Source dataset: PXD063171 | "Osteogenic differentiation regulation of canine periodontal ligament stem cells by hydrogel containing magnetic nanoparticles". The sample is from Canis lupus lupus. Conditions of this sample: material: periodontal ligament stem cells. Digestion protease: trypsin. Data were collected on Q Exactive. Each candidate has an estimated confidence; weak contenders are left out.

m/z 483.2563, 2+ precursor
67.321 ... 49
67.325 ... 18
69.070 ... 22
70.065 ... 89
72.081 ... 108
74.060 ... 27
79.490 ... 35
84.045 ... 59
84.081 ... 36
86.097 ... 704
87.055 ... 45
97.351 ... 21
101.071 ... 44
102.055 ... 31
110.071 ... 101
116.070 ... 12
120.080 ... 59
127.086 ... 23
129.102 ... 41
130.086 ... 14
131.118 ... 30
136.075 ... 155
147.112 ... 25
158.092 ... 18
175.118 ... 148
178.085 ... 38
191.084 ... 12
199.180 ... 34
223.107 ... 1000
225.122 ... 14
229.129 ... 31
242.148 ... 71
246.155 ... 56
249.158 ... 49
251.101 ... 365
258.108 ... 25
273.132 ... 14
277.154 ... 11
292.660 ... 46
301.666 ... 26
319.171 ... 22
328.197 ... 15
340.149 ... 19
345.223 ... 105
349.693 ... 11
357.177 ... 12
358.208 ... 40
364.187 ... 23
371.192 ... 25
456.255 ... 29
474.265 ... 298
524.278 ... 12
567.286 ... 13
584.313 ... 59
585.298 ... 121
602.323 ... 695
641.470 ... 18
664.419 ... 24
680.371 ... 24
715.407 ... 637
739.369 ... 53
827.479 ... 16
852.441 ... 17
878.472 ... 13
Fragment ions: 72.081 = imm. V, 84.045 = imm. E-H2O, 86.097 = imm. L/I, 101.071 = imm. Q, 102.055 = imm. E, 136.075 = imm. Y, 158.092 = y1-NH3, 175.118 = y1, 223.107 = a2, 229.129 = y2-NH3, 242.148 = internal-IQ, 246.155 = y2, 249.158 = internal-YI-CO, 251.101 = b2, 258.108 = internal-QE, 277.154 = internal-YI, 292.660 = y5-H2O++, 301.666 = y5++, 328.197 = y3-NH3, 345.223 = y3, 349.693 = y6-NH3++, 357.177 = internal-QEV, 358.208 = y6++, 364.187 = b3, 371.192 = internal-IQE, 456.255 = y4-H2O, 474.265 = y4, 584.313 = y5-H2O, 585.298 = y5-NH3, 602.323 = y5, 715.407 = y6, 878.472 = y7
Assignment: SYIQEVAR (almost certain)
Formula: C42H68N12O14
Share of listed intensity explained: 84%
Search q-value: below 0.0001